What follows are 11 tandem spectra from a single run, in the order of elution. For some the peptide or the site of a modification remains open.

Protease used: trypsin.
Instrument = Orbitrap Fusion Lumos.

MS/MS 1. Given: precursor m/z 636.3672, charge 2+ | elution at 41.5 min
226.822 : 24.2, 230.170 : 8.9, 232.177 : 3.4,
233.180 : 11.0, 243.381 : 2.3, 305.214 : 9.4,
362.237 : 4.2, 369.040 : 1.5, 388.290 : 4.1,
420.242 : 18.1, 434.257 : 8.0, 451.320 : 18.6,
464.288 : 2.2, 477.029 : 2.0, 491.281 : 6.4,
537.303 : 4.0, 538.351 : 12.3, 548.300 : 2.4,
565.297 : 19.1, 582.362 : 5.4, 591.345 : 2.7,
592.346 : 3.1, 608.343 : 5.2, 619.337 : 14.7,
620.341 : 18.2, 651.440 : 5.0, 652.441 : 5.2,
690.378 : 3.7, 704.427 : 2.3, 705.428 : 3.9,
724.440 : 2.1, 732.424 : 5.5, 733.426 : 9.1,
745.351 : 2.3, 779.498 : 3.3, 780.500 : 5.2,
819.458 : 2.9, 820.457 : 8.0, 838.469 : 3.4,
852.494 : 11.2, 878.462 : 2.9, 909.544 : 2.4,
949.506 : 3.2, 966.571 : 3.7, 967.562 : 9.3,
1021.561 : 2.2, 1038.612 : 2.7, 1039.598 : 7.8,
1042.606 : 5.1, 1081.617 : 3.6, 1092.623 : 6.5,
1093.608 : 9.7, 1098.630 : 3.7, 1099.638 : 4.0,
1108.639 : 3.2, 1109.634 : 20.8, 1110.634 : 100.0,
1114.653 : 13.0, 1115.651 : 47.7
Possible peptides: {"[+304.2071]-N[+0.9840]GAAAMK[+304.2071]": "65%", "none of these": "35%"}
Fragment annotation:
305.214 intact tag
420.242 b1
451.320 y1
548.300 b3
582.362 y2
591.345 a4
619.337 b4
690.378 b5
724.440 y4
852.494 y6

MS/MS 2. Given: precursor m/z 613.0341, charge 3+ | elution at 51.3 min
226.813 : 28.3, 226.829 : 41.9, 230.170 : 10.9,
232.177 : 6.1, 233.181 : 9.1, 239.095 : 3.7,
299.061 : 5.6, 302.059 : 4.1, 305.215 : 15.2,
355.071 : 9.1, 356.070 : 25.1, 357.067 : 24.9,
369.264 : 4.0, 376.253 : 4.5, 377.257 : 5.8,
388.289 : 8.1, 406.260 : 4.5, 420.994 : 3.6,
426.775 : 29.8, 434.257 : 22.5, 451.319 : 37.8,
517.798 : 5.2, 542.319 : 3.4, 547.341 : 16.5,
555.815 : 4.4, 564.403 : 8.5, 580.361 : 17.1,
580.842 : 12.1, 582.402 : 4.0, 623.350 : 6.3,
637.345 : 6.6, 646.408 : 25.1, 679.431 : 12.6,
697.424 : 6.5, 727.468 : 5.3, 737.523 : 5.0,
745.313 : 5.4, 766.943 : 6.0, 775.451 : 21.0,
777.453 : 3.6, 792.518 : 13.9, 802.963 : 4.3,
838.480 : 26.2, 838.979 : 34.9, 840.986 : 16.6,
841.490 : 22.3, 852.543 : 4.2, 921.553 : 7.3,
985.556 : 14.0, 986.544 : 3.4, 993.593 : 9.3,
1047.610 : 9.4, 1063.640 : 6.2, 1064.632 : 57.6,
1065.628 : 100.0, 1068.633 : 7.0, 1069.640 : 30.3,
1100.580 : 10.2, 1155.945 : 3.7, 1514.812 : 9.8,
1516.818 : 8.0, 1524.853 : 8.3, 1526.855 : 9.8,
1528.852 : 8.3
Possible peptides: {"[+304.2071]-K[+304.2071]N[+0.9840]EEYLK[+304.2071]": "60%", "none of these": "40%"}
Fragment annotation:
305.215 intact tag
369.264 b1(2+)
426.775 b2(2+)
451.319 y1
555.815 b4(2+)
564.403 y2
637.345 b5(2+)
727.468 y3
737.523 b1
852.543 b2
985.556 y5
1100.580 y6

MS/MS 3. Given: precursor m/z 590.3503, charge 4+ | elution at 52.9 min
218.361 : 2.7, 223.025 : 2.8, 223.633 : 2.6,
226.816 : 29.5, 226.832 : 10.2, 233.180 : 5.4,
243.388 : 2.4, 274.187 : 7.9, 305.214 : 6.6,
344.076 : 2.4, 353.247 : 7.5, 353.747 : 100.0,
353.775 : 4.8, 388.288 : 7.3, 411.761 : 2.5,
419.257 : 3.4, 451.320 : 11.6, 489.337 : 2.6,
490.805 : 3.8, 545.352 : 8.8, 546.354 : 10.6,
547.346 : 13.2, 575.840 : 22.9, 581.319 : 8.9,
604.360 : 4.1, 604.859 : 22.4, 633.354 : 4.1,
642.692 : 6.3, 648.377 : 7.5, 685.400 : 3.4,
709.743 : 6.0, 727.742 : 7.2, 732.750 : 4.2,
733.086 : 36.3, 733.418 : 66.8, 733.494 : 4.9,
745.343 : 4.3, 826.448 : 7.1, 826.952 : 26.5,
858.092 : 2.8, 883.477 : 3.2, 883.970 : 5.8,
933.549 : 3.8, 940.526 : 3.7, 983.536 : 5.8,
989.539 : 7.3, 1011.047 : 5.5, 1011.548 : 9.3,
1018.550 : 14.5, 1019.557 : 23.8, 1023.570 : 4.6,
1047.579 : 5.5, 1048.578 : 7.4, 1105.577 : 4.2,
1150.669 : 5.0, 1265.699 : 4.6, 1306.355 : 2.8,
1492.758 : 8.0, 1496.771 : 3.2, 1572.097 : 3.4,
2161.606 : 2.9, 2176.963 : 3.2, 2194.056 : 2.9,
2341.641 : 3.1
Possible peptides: {"[+304.2071]-NEK[+304.2071]LN[+0.9840]SLEDVRK[+304.2071]": "99%"}
Fragment annotation:
305.214 intact tag
353.747 y3(2+)
419.257 b1
451.320 y1
490.805 b3(2+)
547.346 b4(2+)
575.840 y7(2+)
604.360 y10(3+)
604.859 b5(2+)
633.354 y8(2+)
648.377 b6(2+)
826.952 b9(2+)
1150.669 y7
1265.699 y8

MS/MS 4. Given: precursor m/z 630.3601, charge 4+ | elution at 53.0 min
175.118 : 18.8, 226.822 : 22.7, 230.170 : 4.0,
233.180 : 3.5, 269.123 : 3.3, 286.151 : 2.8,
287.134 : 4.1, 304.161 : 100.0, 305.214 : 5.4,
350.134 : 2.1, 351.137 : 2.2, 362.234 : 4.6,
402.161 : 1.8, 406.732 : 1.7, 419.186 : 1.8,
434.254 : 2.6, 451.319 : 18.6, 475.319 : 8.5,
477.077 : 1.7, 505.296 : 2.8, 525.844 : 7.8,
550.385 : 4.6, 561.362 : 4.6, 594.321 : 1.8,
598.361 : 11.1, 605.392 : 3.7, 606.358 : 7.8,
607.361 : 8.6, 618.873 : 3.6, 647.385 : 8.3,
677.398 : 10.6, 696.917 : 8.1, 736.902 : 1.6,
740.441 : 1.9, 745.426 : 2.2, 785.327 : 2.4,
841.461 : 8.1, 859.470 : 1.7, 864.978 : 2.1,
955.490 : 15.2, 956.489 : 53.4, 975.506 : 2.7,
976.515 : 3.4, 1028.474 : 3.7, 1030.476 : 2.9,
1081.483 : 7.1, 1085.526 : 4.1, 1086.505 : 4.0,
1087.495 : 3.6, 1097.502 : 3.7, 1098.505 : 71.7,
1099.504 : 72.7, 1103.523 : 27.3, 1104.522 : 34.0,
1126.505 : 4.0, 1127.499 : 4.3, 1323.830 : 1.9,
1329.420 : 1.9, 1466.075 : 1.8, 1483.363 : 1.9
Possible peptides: {"[+304.2071]-EALK[+304.2071]AN[+0.9840]GVSSDEASVK[+304.2071]": "90%"}
Fragment annotation:
305.214 intact tag
434.254 b1
451.319 y1
505.296 b2
525.844 b4(2+)
550.385 y2
561.362 b5(2+)
618.873 b6(2+)
647.385 b7(2+)
696.917 b8(2+)
740.441 b9(2+)
841.461 b11(2+)
976.515 b14-NH3(2+)

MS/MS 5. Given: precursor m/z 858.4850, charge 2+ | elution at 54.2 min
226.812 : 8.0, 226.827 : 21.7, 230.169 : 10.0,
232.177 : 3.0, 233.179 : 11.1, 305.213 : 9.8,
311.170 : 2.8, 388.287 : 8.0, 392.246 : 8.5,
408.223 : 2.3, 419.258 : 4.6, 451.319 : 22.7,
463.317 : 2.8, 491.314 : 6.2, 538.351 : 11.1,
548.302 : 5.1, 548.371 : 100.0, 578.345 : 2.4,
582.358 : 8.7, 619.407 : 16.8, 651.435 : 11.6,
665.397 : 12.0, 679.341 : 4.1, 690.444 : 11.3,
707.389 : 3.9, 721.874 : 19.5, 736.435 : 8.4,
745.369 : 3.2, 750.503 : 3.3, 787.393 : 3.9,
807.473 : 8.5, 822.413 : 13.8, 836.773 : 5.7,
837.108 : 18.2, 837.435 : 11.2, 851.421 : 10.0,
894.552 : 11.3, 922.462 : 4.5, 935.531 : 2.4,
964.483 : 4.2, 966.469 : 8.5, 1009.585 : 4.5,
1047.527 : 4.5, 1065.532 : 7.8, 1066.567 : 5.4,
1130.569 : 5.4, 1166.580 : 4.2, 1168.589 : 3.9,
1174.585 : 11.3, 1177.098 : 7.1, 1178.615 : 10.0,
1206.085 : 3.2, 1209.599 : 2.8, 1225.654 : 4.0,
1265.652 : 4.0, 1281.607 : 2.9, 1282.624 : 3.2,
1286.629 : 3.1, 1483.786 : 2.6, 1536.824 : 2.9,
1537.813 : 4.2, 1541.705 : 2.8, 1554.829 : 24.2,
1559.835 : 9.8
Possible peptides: {"[+304.2071]-SVSEDGSVLSK[+304.2071]": "99%"}
Fragment annotation:
305.213 intact tag
392.246 b1
451.319 y1
463.317 a2
491.314 b2
538.351 y2
578.345 b3
651.435 y3
707.389 b4
750.503 y4
822.413 b5
894.552 y6
966.469 b7
1009.585 y7
1047.527 b8-H2O
1065.532 b8
1178.615 b9
1225.654 y9
1265.652 b10

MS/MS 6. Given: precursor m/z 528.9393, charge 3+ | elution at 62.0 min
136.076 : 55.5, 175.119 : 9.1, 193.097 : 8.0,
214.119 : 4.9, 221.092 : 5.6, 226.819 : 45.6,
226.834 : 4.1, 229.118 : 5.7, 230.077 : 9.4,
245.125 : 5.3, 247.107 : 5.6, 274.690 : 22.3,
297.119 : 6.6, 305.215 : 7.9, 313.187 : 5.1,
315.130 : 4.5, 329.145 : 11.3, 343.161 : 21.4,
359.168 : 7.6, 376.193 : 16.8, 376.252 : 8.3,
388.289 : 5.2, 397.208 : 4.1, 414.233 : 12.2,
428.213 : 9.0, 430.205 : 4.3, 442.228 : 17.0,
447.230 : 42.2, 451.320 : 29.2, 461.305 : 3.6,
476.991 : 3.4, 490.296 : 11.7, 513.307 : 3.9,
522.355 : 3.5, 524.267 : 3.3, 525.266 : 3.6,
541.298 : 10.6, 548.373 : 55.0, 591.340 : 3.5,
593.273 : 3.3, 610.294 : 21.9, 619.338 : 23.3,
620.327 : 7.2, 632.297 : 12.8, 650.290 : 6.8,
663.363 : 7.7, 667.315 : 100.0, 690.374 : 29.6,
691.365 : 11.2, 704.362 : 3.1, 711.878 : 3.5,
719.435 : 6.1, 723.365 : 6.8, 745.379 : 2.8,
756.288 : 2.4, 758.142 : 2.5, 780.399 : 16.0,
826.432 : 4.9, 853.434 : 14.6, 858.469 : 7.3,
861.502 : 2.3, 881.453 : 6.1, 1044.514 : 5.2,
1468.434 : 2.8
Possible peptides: {"LDNVVYTLGYANSR": "99%"}
Fragment annotation:
136.076 Y immonium
175.119 y1
193.097 internal GY-CO
214.119 internal NV
221.092 internal GY
229.118 b2
230.077 internal DN
245.125 y2-NH3
313.187 internal NVV
329.145 internal DNV
343.161 b3
359.168 y3-NH3
376.193 y3
414.233 a4
428.213 internal DNVV
430.205 y4-NH3
442.228 b4
447.230 y4
513.307 a5
524.267 b5-NH3
541.298 b5
593.273 y5-NH3
610.294 y5
650.290 y6-NH3
667.315 y6
704.362 b6
780.399 y7
881.453 y8
1044.514 y9

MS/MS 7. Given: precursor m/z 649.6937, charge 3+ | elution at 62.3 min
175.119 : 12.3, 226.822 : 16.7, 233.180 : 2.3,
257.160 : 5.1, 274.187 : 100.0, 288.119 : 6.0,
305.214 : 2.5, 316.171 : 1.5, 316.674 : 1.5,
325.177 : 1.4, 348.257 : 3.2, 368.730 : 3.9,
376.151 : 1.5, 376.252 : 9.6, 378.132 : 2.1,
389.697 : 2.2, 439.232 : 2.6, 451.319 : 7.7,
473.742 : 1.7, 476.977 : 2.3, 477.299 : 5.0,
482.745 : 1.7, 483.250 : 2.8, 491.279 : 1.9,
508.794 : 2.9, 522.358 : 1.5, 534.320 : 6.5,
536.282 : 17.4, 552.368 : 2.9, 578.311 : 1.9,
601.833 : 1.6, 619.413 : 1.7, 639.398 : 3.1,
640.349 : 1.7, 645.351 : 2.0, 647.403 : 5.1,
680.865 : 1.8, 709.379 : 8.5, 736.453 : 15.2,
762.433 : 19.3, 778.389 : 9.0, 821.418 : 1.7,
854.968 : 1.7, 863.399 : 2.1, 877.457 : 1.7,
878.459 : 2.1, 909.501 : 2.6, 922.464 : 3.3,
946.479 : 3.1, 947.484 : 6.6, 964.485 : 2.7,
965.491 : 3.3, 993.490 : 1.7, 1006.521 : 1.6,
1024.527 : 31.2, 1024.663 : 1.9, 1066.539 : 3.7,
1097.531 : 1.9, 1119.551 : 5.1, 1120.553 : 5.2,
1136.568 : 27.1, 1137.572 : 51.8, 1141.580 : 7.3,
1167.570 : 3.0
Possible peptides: {"[+304.2071]-ADSAEVSMIPSTK[+304.2071] as its M+3 isotope": "90%"}
Fragment annotation:
305.214 intact tag
348.257 a1
368.730 y4(2+)
376.252 b1
451.319 y1
491.279 b2
552.368 y2
578.311 b3
639.398 y3
736.453 y4
778.389 b5
877.457 b6
878.459 b6+i
946.479 b7-H2O
947.484 b7-H2O+i
964.485 b7
965.491 b7+i

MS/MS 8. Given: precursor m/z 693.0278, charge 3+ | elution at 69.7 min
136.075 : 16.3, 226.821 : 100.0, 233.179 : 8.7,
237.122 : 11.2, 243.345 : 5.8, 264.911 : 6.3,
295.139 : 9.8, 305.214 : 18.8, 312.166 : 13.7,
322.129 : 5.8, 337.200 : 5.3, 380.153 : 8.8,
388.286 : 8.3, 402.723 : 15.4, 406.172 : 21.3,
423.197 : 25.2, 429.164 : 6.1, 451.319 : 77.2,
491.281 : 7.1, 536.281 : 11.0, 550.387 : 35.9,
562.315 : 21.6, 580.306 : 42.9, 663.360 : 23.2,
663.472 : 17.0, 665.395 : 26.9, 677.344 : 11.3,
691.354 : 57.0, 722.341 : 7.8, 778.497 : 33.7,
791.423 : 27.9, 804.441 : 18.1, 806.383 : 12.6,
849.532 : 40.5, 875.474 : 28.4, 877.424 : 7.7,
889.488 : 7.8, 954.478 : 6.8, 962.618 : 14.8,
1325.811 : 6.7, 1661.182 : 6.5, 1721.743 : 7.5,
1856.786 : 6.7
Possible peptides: {"[+304.2071]-EGAELAFTYQN[-17.0265]DK[+304.2071]": "70%", "[+304.2071]-EGAELAFTYQ[-17.0265]NDK[+304.2071]": "5%", "none of these": "25%"}
Fragment annotation, assuming the first:
136.075 Y immonium
305.214 intact tag
451.319 y1
491.281 b2
562.315 b3
663.360 y3
691.354 b4
791.423 y4
804.441 b5
875.474 b6
954.478 y5

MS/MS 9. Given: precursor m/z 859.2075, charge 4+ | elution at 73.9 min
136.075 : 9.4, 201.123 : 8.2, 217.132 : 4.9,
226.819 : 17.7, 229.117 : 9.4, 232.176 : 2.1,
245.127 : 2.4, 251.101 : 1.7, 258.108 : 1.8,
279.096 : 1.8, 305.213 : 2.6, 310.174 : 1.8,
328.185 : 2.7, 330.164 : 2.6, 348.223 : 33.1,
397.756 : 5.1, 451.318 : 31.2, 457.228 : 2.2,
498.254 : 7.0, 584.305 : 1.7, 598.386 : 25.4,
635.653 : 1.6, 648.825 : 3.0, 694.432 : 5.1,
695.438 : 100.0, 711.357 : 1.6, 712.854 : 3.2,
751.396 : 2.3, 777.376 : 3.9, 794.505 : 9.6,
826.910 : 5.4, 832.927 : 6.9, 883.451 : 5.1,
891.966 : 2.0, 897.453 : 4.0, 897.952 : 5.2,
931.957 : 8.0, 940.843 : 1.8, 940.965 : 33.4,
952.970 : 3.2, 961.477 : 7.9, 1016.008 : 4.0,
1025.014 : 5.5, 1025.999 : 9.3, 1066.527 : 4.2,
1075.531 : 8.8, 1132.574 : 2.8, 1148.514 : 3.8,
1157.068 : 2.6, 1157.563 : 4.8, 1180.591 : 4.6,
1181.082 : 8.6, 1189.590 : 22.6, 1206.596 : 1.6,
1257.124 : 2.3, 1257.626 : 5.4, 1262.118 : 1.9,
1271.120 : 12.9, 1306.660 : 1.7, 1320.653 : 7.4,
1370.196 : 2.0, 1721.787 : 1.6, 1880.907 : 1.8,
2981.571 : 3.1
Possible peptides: {"EVVEQEYRDQGK[+304.2071]DPATLDYVVPFK[+304.2071]": "99%"}
Fragment annotation:
136.075 Y immonium
201.123 a2
217.132 internal PF-CO
229.117 b2
245.127 internal PF
251.101 internal DY-CO
258.108 internal EQ
279.096 internal DY
305.213 intact tag
310.174 b3-H2O
328.185 b3
330.164 internal TLD
348.223 y3(2+)
397.756 y4(2+)
451.318 y1
457.228 b4
498.254 internal PATLD
598.386 y2
695.438 y3
794.505 y4
883.451 b12(2+)
931.957 b13-H2O(2+)
940.965 b13(2+)
1016.008 b15-H2O(2+)
1025.014 b15(2+)
1066.527 b16-H2O(2+)
1075.531 b16(2+)
1148.514 b9
1180.591 b18-H2O(2+)
1181.082 b18-NH3(2+)
1189.590 b18(2+)
1262.118 b19-H2O(2+)
1271.120 b19(2+)
1320.653 b20(2+)
1370.196 b21(2+)
1880.907 b13

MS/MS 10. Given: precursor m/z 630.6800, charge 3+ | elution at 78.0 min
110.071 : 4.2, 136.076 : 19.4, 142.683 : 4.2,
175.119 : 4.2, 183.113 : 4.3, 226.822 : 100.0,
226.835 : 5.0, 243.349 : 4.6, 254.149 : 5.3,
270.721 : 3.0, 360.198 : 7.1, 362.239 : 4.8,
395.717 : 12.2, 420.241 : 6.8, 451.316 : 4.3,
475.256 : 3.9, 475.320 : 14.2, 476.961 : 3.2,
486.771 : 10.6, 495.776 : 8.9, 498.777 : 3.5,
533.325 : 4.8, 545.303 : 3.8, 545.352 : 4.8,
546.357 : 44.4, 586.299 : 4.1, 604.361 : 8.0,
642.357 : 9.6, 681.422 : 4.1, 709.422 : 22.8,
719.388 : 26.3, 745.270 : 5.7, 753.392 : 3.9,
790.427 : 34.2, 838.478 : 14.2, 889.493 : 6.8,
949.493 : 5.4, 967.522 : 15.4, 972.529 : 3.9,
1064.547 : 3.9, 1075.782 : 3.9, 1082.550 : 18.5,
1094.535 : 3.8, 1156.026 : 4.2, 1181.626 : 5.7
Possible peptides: {"[+304.2071]-GLAYVDELT[-18.0106]PEQIR": "85%", "none of these": "15%"}
Fragment annotation:
136.076 Y immonium
175.119 y1
362.239 b1
475.256 y8-H2O(2+)
475.320 b2
545.303 y4
546.357 b3
642.357 y5
681.422 a4
709.422 b4
838.478 y7
967.522 y8
1064.547 y9-H2O
1082.550 y9
1181.626 y10

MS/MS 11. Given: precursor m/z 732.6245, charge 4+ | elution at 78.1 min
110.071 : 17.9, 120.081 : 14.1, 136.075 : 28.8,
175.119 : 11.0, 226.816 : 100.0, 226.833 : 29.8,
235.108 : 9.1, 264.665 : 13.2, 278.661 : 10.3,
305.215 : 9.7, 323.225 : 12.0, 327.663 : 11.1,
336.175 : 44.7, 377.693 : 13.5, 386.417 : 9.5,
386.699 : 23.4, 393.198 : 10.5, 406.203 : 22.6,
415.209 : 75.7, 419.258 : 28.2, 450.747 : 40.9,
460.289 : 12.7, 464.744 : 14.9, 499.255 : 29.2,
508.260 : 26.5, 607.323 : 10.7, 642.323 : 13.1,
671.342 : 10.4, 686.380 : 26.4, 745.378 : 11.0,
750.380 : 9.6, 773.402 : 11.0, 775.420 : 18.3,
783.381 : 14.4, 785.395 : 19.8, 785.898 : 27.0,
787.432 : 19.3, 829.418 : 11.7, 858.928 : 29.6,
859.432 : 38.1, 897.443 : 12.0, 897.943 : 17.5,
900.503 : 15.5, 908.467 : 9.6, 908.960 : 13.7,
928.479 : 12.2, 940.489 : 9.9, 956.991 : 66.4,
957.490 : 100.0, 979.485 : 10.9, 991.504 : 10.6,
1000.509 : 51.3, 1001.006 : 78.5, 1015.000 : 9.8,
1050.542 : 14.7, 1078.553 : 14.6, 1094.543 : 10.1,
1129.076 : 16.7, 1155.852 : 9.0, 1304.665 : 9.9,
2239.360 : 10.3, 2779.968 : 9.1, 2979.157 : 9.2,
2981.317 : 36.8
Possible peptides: {"[+304.2071]-NHDTGVSPVFAGGVEYAITPEIATR with a sodium ion in place of a proton (+21.982 Da) (unlocalised)": "90%"}
Fragment annotation:
110.071 H immonium
120.081 F immonium
136.075 Y immonium
175.119 y1
235.108 internal YA
278.661 b2(2+)
305.215 intact tag
327.663 b3-NH3(2+)
336.175 b3(2+)
377.693 b4-H2O(2+)
386.699 b4(2+)
406.203 b5-H2O(2+)
415.209 b5(2+)
419.258 b1
460.289 y4
464.744 b6(2+)
499.255 b7-H2O(2+)
508.260 b7(2+)
671.342 b3
686.380 y6
785.395 y15(2+)
785.898 y15(2+)+i
787.432 y7
829.418 b5
858.928 y16(2+)
859.432 y16(2+)+i
897.443 b15(2+)
897.943 b15(2+)+i
900.503 y8
908.467 y17(2+)
928.479 b6
956.991 y18(2+)
957.490 y18(2+)+i
991.504 y19-H2O(2+)
1000.509 y19(2+)
1001.006 y19(2+)+i
1078.553 y21(2+)
1094.543 b8-H2O
1129.076 y22(2+)